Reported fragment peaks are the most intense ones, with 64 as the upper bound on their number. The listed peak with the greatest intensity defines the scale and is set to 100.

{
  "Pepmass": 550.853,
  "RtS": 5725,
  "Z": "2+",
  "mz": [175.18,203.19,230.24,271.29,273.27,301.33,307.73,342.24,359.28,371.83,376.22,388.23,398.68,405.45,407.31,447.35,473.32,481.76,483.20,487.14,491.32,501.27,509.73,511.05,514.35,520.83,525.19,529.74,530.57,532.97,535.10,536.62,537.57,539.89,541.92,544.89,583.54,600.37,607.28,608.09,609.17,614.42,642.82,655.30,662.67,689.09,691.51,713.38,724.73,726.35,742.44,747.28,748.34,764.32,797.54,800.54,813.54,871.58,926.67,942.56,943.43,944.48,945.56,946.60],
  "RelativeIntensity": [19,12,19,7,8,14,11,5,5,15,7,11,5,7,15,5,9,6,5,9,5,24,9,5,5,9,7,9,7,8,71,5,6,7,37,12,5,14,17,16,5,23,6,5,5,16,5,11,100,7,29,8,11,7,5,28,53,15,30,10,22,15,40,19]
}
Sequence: [TMT6plex]-ASLLQAIR, firm
Mods: a TMT 6/10/11-plex tag on the N-terminus
Calculated mass: 1099.6916 Da
Share of listed intensity explained: 34%
Bond coverage: 7 of 7
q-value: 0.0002
Protein's organism: Paratrimastix pyriformis
Neutral mass: 1099.691 Da
Order not fixed by the main ion series: none
Marked peaks: 175.18 y1, 271.29 y2-17, 273.27 a1, 301.33 b1, 342.24 y3-17, 359.28 y3, 388.23 b2, 473.32 a3, 501.27 b3, 541.92 precursor-18^2, 600.37 y5, 614.42 b4, 713.38 y6, 742.44 b5, 800.54 y7, 813.54 b6, 926.67 b7

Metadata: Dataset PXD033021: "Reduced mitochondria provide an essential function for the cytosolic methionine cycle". Organism(s): Paratrimastix pyriformis. Conditions of this sample: material: cells; tmt channels: differential centrifugation subcellular fractions (LOPIT). Proteolysis: trypsin. The mass spectrometer used was Orbitrap Fusion, with CID as the fragmentation method. Fragment masses are of low resolution, good to about 0.5 m/z.